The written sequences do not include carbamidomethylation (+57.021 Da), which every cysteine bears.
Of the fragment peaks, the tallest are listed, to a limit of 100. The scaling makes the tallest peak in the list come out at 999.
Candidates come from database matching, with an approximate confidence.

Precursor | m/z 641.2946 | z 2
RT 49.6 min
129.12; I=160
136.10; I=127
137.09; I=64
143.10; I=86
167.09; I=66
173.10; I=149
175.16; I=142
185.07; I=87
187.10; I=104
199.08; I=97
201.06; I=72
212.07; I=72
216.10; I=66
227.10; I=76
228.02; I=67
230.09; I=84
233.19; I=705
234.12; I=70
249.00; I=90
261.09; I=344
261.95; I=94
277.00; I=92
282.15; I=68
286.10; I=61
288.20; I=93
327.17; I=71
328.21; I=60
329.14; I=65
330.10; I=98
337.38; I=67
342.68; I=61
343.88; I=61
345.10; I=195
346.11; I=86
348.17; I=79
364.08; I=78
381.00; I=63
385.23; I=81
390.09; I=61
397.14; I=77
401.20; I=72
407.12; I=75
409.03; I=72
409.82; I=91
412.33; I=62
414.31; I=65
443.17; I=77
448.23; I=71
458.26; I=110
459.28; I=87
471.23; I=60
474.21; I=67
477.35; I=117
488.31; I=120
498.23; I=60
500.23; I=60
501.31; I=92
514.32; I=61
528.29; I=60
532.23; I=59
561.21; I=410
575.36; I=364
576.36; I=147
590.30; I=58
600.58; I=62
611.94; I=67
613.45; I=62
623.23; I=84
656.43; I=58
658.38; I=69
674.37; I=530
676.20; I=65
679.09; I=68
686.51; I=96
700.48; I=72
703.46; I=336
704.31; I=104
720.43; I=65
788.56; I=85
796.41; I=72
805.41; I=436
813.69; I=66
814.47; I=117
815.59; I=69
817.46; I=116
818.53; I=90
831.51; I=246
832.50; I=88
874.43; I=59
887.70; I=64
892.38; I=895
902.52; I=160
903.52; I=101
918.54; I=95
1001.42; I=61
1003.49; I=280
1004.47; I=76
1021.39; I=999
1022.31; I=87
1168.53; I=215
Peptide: LFESMLSECR[Label:13C(6)15N(4)]
Reliability: 0.99
Formula: C47[13C]6H86N10[15N]4O18S2 | Intensity explained: 41% | Cleavages seen: 9 of 9 | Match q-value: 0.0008 | Observed mass: 1280.575 Da
Peak labels: y1-H2O 167.09, y1 185.07, a2 233.19, b2 261.09, y2-H2O 327.17, y2 345.10, y3 474.21, b4 477.35, y4 561.21, b5-H2O 590.30, y5 674.37, y6 805.41, y7-H2O 874.43, y7 892.38, y8 1021.39, y8 iso1 1022.31, y9 1168.53

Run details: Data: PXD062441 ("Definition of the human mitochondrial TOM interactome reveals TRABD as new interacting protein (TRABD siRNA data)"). Species: Homo sapiens. Conditions of this sample: strain: HEK293 Flp-In T-REx; material: whole cell lysate; medium: SILAC DMEM high glucose with 10% dialyzed FBS; time: 72 h after siRNA transfection; silac mix: TRABD siRNA versus non-targeting siRNA. Digest: trypsin. Spectra were recorded on Orbitrap Ascend using HCD fragmentation. Fragments were measured at unit resolution, so match them within 0.5 m/z.